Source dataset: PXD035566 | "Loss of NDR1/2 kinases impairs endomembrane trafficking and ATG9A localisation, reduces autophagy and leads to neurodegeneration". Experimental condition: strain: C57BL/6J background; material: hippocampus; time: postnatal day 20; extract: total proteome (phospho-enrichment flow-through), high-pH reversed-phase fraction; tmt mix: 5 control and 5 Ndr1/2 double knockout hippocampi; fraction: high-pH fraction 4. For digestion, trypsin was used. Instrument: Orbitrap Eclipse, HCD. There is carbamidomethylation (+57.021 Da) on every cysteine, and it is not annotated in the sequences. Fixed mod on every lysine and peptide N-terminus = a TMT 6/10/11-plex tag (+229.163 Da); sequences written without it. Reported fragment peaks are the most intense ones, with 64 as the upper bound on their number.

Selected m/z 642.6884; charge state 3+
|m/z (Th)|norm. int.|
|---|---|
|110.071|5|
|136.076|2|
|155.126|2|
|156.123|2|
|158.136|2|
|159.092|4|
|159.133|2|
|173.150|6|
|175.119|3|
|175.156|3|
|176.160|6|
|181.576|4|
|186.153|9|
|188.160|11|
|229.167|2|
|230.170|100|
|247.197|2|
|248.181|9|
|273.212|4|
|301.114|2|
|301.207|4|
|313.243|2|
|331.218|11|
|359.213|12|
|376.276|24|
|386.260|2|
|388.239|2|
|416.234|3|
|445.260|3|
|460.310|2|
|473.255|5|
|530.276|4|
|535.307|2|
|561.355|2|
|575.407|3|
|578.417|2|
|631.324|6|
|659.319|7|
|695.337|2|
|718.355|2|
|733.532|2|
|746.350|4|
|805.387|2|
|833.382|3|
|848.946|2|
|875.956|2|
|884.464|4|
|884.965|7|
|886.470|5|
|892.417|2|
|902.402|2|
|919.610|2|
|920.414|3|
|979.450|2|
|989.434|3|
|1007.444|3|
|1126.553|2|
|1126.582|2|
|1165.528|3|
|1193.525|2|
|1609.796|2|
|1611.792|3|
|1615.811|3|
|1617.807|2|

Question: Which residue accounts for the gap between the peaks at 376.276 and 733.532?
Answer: Between the peaks lies a gap of 357.256, matching lysine (K) with a TMT 6/10/11-plex tag, for which the residue mass is 357.258.

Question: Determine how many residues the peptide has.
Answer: 11 residues in total.

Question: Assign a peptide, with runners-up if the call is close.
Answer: ENGESSSSWKK
Certainty: high

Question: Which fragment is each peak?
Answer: 159.092 [imm W] | 230.170 [intact tag] | 301.114 [int. NGE] | 331.218 [a1] | 359.213 [b1] | 376.276 [y1] | 445.260 [a2] | 460.310 [y3++] | 473.255 [b2] | 530.276 [b3] | 631.324 [a4] | 659.319 [b4] | 718.355 [a5] | 733.532 [y2] | 746.350 [b5] | 805.387 [a6] | 833.382 [b6] | 892.417 [a7] | 902.402 [b7-H2O] | 919.610 [y3] | 920.414 [b7] | 979.450 [a8] | 989.434 [b8-H2O] | 1007.444 [b8] | 1165.528 [a9] | 1193.525 [b9]

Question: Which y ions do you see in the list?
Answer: y1, y2 and y3.

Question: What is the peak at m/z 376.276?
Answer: The peak at m/z 376.276 is the ion y1, which here means the last residue (K), charge 1+.

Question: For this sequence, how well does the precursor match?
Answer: With a calculated m/z of 642.6894, the error comes to -1.5 ppm.